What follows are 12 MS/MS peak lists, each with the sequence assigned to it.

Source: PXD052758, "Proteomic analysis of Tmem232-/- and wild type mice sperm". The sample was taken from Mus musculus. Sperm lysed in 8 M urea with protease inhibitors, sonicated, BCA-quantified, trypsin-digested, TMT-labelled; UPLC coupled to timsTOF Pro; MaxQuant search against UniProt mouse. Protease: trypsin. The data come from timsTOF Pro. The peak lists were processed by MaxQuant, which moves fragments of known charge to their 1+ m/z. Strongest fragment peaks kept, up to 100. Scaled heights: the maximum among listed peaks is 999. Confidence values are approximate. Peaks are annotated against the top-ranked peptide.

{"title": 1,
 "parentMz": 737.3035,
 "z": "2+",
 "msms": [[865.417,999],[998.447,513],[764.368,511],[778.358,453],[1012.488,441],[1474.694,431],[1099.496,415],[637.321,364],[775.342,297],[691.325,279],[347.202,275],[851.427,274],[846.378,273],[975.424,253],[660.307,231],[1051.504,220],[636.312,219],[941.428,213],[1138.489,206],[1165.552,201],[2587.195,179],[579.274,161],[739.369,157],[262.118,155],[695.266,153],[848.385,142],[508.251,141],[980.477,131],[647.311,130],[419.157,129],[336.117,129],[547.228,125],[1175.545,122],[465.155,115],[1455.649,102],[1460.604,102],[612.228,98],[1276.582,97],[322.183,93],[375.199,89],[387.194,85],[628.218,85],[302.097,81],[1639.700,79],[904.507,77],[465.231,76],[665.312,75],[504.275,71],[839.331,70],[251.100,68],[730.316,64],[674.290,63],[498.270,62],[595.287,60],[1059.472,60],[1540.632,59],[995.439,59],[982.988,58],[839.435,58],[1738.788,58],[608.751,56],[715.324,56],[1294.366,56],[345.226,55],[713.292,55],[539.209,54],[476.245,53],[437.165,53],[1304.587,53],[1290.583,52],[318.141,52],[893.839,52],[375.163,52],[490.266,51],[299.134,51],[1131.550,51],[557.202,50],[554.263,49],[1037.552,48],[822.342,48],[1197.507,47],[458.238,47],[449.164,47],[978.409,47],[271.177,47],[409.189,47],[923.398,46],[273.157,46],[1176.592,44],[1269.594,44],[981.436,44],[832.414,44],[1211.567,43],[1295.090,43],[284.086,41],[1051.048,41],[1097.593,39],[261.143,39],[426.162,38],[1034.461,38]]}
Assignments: [(387.194, "y3 +PDR"), (547.228, "y4 +C(cam)"), (660.307, "y5 +L"), (775.342, "y6 +D"), (846.378, "y7 +A"), (975.424, "y8 +E"), (1138.489, "y9 +Y"), (336.117, "b3 +DGY"), (628.218, "b5 +YE")]
Sequence: DGYYEADLC(cam)PDR
ID confidence: 90%
Explained intensity: 13%; Bond coverage: 7 of 11; Protein match: Transcription factor p65 (Rela, Q04207); Stretches of unproven order: D1-Y3, P10-R12

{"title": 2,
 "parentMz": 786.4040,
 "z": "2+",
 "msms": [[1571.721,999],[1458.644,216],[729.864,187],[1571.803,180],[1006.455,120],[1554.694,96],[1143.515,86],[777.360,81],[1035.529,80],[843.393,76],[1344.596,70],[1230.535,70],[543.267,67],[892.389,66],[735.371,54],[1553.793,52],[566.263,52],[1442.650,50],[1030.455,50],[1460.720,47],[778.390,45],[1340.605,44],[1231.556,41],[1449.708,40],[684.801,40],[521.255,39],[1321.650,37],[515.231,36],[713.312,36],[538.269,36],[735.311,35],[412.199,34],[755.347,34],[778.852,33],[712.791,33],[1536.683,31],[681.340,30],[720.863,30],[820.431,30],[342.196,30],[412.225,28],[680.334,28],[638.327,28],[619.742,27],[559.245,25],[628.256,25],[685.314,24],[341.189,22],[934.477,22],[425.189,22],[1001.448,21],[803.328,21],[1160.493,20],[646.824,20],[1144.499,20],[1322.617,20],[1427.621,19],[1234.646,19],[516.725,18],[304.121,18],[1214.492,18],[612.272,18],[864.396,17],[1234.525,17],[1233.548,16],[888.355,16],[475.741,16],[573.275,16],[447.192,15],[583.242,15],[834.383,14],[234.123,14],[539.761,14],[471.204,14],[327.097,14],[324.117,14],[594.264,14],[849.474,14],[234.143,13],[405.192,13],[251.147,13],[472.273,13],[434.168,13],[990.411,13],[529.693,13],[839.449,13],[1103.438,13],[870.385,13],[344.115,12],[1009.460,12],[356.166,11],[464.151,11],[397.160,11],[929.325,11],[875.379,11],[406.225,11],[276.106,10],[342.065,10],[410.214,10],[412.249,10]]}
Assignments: [(234.143, "y2 +SK"), (406.225, "y4 +TA"), (934.477, "y9"), (1035.529, "y10 +T"), (1234.646, "y12 +AQ"), (1321.650, "y13 +S"), (729.864, "y14^2 +H"), (251.147, "b2 +LH"), (638.327, "b6"), (720.863, "y14-H2O^2"), (820.431, "b8-H2O"), (539.761, "b10-NH3^2")]
Sequence: LHSAQTSIQEATASK
ID confidence: 90%
Explained intensity: 11%; Bond coverage: 7 of 14; Protein match: Nuclear pore membrane glycoprotein 210 (Nup210, Q9QY81); Stretches of unproven order: A4-Q5, S7-A11, T12-A13, S14-K15

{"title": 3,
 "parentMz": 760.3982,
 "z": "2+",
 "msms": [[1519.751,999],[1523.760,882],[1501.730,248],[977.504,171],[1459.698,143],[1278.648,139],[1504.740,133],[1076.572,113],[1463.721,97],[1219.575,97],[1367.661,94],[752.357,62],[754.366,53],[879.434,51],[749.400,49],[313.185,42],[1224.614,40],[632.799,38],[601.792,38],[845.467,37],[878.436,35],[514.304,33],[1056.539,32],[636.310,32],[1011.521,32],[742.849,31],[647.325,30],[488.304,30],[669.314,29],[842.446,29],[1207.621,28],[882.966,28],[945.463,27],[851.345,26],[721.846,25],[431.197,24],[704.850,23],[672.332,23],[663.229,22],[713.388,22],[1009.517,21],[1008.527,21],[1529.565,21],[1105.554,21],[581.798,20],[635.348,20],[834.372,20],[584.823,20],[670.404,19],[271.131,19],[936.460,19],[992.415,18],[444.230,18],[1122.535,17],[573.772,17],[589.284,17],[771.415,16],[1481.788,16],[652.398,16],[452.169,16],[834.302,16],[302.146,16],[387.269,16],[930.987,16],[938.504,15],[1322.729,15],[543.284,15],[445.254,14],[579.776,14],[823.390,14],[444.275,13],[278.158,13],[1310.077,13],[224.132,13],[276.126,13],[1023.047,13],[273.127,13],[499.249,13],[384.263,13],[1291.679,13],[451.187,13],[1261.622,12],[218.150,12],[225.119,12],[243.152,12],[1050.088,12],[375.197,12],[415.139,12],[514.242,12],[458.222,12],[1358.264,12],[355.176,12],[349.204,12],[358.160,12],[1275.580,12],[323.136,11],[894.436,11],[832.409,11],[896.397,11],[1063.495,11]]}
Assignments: [(635.348, "y5"), (749.400, "y6 +N"), (375.197, "y6^2"), (878.436, "y7 +E"), (977.504, "y8 +V"), (1076.572, "y9 +V"), (1207.621, "y10 +M"), (1278.648, "y11 +A"), (313.185, "b3 +IQA"), (444.230, "b4 +M"), (771.415, "b7 +VVE"), (1261.622, "y11-NH3"), (225.119, "b2-NH3"), (754.366, "b7-NH3")]
Sequence: IQAMVVENAELFR
ID confidence: 90%
Explained intensity: 15%; Bond coverage: 7 of 12; Protein match: Dynein axonemal heavy chain 17 (Dnah17, Q69Z23); Stretches of unproven order: I1-Q2, A9-R13

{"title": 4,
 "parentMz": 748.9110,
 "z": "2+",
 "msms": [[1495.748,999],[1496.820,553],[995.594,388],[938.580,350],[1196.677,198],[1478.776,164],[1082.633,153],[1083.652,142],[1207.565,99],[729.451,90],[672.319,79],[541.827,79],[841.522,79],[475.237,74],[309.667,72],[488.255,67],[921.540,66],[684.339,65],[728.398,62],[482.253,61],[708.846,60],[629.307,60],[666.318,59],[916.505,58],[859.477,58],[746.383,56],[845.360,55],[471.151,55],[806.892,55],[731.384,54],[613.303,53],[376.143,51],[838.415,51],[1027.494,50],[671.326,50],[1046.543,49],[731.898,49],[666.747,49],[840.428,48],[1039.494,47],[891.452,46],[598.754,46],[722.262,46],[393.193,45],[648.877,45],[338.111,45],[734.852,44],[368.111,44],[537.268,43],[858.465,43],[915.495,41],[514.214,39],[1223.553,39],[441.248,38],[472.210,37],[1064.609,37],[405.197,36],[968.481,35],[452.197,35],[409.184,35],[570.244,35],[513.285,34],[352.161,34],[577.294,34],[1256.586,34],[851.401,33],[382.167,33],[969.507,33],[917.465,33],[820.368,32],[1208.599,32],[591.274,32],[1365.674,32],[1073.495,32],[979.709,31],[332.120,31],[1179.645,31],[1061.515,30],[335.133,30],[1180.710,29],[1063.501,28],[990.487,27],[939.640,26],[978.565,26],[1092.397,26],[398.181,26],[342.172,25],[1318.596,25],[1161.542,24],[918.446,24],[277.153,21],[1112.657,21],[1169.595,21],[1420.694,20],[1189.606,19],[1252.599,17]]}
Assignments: [(841.522, "y7"), (938.580, "y8 +P"), (995.594, "y9 +G"), (1082.633, "y10 +S"), (541.827, "y10^2"), (1196.677, "y11 +N"), (921.540, "y8-NH3"), (978.565, "y9-NH3"), (1064.609, "y10-H2O"), (1179.645, "y11-NH3"), (1063.501, "b12-H2O"), (1496.820, "prec")]
Sequence: GGSVNSGPITNPLKR
ID confidence: 90%
Explained intensity: 29%; Bond coverage: 5 of 14; Stretches of unproven order: G1-V4, I9-R15

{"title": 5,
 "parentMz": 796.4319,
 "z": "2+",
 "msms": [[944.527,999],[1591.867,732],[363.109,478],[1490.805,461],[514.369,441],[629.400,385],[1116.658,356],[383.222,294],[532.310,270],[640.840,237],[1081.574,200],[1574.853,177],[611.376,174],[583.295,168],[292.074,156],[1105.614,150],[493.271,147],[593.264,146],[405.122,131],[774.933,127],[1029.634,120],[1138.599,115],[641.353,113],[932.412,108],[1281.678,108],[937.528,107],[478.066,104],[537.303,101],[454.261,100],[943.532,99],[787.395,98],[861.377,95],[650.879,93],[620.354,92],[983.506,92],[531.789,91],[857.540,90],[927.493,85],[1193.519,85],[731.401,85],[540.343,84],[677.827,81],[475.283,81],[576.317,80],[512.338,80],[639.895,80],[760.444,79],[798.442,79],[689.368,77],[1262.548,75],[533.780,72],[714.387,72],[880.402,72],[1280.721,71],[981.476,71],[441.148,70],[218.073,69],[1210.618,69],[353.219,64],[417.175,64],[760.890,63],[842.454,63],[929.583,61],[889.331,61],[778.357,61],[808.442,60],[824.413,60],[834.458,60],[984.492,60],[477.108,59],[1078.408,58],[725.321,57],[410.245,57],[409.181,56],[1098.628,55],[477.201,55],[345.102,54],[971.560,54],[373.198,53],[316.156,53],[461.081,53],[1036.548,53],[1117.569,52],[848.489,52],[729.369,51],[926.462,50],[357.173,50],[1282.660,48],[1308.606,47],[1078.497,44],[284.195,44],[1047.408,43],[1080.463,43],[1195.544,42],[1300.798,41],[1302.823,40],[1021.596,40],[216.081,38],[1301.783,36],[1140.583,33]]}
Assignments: [(475.283, "y4"), (532.310, "y5 +G"), (857.540, "y8 +ILV"), (1029.634, "y10 +TA"), (1116.658, "y11 +S"), (1300.798, "y13 +AL"), (292.074, "b2 +C(cam)M"), (363.109, "b3 +A"), (1117.569, "b11"), (345.102, "b3-H2O"), (714.387, "b14-H2O^2")]
Sequence: C(cam)MALSTAILVGEAKK
ID confidence: 99%
Explained intensity: 15%; Bond coverage: 7 of 14; Protein match: Methylmalonate-semialdehyde/malonate-semialdehyde dehydrogenase [acylating], mitochondrial (Aldh6a1, Q9EQ20); Stretches of unproven order: C1-M2, T6-A7, I8-V10, E12-K15

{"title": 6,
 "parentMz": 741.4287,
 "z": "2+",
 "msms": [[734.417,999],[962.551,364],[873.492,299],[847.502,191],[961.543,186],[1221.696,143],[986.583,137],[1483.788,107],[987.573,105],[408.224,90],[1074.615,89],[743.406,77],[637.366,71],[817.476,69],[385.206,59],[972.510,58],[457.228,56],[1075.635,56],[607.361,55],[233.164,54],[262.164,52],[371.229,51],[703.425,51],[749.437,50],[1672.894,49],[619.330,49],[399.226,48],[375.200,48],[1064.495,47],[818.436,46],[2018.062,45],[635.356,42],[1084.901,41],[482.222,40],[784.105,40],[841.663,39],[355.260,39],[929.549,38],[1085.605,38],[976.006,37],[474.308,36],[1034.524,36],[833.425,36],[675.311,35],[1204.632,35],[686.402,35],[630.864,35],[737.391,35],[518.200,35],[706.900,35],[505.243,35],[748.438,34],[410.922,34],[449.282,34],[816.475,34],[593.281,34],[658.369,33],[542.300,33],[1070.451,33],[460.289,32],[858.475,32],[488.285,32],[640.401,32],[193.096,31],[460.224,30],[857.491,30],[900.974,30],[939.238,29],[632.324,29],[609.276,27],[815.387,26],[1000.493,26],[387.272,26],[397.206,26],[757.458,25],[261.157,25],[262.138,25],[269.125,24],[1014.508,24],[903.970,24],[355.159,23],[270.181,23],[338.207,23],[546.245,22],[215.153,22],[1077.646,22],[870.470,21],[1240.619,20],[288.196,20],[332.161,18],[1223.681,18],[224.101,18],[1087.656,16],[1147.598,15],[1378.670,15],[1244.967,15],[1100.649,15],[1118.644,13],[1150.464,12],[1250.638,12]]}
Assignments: [(387.272, "y3 +IVR"), (474.308, "y4 +S"), (637.366, "y5 +Y"), (734.417, "y6 +P"), (847.502, "y7 +I"), (635.356, "b5"), (748.438, "b6 +I"), (607.361, "a5")]
Sequence: YSQKKIPYSIVR
ID confidence: 90%
Explained intensity: 25%; Bond coverage: 5 of 11; Stretches of unproven order: Y1-K5, I10-R12

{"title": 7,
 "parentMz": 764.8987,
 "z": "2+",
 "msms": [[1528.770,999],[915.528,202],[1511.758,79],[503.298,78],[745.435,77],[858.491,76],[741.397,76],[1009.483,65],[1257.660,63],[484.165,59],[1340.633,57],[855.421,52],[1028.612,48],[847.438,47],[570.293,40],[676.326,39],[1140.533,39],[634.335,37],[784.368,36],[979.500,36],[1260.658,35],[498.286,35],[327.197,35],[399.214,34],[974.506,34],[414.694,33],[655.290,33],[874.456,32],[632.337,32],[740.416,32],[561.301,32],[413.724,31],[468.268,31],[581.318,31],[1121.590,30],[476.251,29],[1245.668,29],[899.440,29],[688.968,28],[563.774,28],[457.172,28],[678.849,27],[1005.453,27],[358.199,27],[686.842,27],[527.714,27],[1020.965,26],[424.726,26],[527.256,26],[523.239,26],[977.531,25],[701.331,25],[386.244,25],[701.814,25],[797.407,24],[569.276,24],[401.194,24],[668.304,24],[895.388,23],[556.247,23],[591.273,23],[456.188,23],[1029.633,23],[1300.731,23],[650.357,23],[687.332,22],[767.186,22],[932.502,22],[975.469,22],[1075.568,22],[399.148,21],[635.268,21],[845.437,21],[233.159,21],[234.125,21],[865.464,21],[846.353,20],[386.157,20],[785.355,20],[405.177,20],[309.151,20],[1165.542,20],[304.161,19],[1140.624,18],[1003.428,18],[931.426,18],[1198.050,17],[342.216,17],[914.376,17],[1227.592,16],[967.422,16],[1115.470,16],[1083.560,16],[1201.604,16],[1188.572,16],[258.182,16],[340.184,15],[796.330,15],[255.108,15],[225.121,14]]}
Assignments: [(503.298, "y4"), (632.337, "y5 +E"), (745.435, "y6 +I"), (858.491, "y7 +I"), (1257.660, "y10 +HFD"), (686.842, "y11^2 +D"), (556.247, "b5"), (784.368, "b7 +DI"), (1140.533, "b10 +IEN"), (1528.770, "prec")]
Sequence: GVDHFDIIENLTR
ID confidence: 90%
Explained intensity: 35%; Bond coverage: 8 of 12; Protein match: Kynurenine formamidase (Afmid, Q8K4H1); Stretches of unproven order: G1-V2, H4-F5, L11-R13

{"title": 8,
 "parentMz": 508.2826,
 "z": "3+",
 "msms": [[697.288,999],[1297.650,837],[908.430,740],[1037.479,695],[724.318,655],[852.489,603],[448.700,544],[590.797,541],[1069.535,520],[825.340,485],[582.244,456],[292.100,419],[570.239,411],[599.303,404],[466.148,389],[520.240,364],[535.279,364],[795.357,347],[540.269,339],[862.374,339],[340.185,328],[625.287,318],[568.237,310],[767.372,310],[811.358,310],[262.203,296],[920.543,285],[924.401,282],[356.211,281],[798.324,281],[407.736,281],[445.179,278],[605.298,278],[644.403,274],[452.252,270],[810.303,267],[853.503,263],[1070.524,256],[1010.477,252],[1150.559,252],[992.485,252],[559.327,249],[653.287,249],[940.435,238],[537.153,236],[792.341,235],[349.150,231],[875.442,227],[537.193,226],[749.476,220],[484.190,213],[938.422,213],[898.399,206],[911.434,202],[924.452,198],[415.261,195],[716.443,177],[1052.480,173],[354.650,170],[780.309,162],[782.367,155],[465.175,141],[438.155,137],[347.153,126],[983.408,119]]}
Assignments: [(644.403, "y6"), (852.489, "y8 +HA"), (1069.535, "y10 +GC(cam)"), (535.279, "y10^2"), (599.303, "y11^2 +Q"), (1150.559, "b11"), (590.797, "y11-NH3^2")]
Sequence: ILVQGC(cam)HAAAELIK
ID confidence: 90%
Explained intensity: 14%; Bond coverage: 5 of 13; Protein match: Beta-2-syntrophin (Sntb2, Q61235); Stretches of unproven order: I1-V3, G5-C6, H7-A8, A9-E11, L12-K14

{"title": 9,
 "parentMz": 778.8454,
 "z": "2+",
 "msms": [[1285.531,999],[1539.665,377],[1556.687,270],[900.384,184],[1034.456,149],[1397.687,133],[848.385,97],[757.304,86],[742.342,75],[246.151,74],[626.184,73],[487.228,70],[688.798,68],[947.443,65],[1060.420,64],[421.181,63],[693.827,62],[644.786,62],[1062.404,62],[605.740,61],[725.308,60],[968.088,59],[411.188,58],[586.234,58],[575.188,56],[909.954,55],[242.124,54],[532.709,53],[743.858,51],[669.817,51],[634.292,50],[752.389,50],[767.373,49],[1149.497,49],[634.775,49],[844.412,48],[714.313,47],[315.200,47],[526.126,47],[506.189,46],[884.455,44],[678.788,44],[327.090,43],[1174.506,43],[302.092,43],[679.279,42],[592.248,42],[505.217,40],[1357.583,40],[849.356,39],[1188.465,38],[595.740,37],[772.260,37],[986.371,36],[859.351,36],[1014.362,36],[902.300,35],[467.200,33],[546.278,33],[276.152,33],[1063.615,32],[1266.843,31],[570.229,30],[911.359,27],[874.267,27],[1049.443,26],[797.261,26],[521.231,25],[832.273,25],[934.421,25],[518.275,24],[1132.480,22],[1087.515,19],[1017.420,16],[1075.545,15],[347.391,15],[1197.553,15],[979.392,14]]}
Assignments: [(714.313, "y6"), (900.384, "y7 +W"), (1060.420, "y8 +C(cam)"), (1188.465, "y9 +Q"), (1285.531, "y10 +P"), (678.788, "y11^2 +A"), (586.234, "y9-NH3^2"), (1556.687, "prec")]
Sequence: SIAPQC(cam)WNC(cam)GHAR
ID confidence: 99%
Explained intensity: 32%; Bond coverage: 6 of 12; Protein match: Iron-sulfur cluster co-chaperone protein HscB (Hscb, Q8K3A0); Stretches of unproven order: S1-I2, N8-R13

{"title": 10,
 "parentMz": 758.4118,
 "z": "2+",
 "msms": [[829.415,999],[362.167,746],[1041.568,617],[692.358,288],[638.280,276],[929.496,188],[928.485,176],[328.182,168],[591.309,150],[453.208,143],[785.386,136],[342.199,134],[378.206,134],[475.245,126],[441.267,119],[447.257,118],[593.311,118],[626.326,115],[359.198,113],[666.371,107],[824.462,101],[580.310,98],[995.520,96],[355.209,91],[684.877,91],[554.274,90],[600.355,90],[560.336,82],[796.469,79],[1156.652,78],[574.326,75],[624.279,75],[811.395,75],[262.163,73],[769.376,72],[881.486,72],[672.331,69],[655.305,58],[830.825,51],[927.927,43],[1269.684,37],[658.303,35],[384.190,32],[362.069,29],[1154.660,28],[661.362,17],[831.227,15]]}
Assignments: [(591.309, "y5"), (692.358, "y6 +T"), (829.415, "y7 +H"), (928.485, "y8 +V"), (1041.568, "y9 +L"), (1154.660, "y10 +I"), (1269.684, "y11 +D"), (684.877, "y12^2 +V"), (362.167, "b3 +FVD"), (824.462, "b7"), (796.469, "a7"), (441.267, "internal VDIL"), (453.208, "internal HTVD"), (929.496, "y8 isotope")]
Sequence: FVDILVHTVDTTR
ID confidence: 99%
Explained intensity: 56%; Bond coverage: 8 of 12; Protein match: Dynein, axonemal, heavy chain 10 (Dnah10, D3YYQ8); Stretches of unproven order: V9-R13

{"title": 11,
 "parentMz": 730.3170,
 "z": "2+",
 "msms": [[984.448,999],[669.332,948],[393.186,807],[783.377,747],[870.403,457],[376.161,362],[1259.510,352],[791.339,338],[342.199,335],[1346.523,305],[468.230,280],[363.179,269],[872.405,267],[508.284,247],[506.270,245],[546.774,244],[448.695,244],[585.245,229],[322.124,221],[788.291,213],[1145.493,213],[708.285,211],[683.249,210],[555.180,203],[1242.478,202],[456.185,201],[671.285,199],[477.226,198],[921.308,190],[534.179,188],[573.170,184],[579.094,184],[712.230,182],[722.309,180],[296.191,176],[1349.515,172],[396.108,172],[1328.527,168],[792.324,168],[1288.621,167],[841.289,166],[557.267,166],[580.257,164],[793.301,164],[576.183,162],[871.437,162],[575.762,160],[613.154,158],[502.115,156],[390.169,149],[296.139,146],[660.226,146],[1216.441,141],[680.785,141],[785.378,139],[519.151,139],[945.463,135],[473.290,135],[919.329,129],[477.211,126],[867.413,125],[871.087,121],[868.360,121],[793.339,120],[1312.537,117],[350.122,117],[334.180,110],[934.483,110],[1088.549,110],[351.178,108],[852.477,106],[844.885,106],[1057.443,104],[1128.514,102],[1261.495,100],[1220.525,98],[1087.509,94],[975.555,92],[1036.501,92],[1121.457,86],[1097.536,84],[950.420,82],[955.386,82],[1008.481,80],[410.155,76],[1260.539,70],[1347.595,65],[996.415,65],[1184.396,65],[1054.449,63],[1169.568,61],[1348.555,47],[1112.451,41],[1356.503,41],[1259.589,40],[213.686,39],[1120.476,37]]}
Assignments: [(393.186, "y3 +MSR"), (506.270, "y4 +I"), (669.332, "y5 +Y"), (783.377, "y6 +N"), (870.403, "y7 +S"), (984.448, "y8 +N"), (1259.510, "y10 +DC(cam)"), (1346.523, "y11 +S"), (376.161, "y3-NH3"), (1242.478, "y10-NH3"), (1328.527, "y11-H2O"), (660.226, "b6-NH3")]
Sequence: LSDC(cam)NSNYIMSR
ID confidence: 99%
Explained intensity: 32%; Bond coverage: 8 of 11; Protein match: CD59B glycoprotein (Cd59b, P58019); Stretches of unproven order: D3-C4, M10-R12

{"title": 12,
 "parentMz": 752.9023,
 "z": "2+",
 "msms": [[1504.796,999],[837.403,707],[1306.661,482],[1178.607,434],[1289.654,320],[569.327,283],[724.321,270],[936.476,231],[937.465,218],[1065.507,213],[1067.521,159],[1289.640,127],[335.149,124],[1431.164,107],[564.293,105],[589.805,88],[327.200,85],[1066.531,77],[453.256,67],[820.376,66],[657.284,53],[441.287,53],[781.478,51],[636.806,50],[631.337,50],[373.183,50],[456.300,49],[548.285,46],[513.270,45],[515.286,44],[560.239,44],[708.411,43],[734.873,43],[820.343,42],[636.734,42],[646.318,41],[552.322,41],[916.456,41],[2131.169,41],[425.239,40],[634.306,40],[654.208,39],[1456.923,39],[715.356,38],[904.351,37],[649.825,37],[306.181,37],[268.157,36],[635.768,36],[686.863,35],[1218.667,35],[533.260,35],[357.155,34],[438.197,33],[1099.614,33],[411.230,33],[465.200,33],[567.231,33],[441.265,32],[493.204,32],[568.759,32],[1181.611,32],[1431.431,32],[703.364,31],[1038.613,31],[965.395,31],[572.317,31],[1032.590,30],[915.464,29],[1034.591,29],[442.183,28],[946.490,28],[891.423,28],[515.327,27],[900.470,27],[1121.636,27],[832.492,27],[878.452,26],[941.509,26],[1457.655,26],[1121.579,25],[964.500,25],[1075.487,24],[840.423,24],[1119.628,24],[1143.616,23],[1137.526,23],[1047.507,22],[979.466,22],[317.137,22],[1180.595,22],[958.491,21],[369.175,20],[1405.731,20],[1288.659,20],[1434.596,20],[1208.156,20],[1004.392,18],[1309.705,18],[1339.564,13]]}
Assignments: [(335.149, "y2 +C(cam)R"), (564.293, "y4 +TK"), (724.321, "y5 +C(cam)"), (837.403, "y6 +L"), (936.476, "y7 +V"), (1065.507, "y8 +E"), (533.260, "y8^2"), (1178.607, "y9 +L"), (589.805, "y9^2"), (1306.661, "y10 +Q"), (1405.731, "y11 +V"), (703.364, "y11^2"), (327.200, "b3 +VVQ"), (569.327, "b5 +LE"), (781.478, "b7 +VL"), (941.509, "b8 +C(cam)"), (317.137, "y2-H2O"), (820.376, "y6-NH3"), (1047.507, "y8-H2O"), (1288.659, "y10-H2O"), (1289.640, "y10-NH3"), (1504.796, "prec")]
Sequence: VVQLEVLC(cam)TKC(cam)R
ID confidence: 99%
Explained intensity: 57%; Bond coverage: 9 of 11; Protein match: 5'-nucleotidase (Nt5e, Q61503); Stretches of unproven order: T9-K10, C11-R12